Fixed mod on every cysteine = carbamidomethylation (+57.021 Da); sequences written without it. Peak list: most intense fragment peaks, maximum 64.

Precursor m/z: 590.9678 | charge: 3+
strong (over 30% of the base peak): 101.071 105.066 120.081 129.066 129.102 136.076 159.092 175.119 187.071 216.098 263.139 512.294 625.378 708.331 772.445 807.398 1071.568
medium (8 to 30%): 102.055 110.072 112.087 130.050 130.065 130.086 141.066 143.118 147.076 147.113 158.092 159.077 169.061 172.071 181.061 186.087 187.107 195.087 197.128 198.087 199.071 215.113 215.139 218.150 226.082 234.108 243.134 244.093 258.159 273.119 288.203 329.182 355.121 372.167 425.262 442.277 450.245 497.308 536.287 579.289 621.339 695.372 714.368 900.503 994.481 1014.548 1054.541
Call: GASQGEGLGNQFLSHIR
Match confidence: almost certain
Modifications: none
Calculated monoisotopic mass: 1769.8809 Da
Precursor error: +0.4 ppm
Matched intensity: 59%
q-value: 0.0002
Order not shown by the fragments: G1-A2, G5-E6, G7-L8
Peak identities: a2 at 101.071, Imm-E at 102.055, Imm-H at 110.072, Imm-R-NH3 at 112.087, Imm-F at 120.081, b2 at 129.066, AS-H2O internal at 141.066, y1-NH3 at 158.092, AS internal at 159.077, GE-H2O internal at 169.061, GN internal at 172.071, y1 at 175.119, QG internal at 186.087, GE internal at 187.071, b3-H2O at 198.087, b3 at 216.098, GEG-H2O internal at 226.082, GEG internal at 244.093, SQG internal at 273.119, y2 at 288.203, y3 at 425.262, y4 at 512.294, y9(2+) at 536.287, y11(2+) at 621.339, y5 at 625.378, y13(2+) at 714.368, y6 at 772.445, y7 at 900.503, y8 at 1014.548, y9-NH3 at 1054.541, y9 at 1071.568

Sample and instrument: The sample analysed here came from Synechococcus elongatus PCC 7942 = FACHB-805. Conditions of this sample: strain: PCC 7942; material: isolated thylakoid membranes; genotype: wild type; medium: BG11; treatment: growth light (40 µmol photons m-2 s-1); time: 14 days. Peptides were produced with trypsin as the protease. Mass spectrometer used: Q Exactive.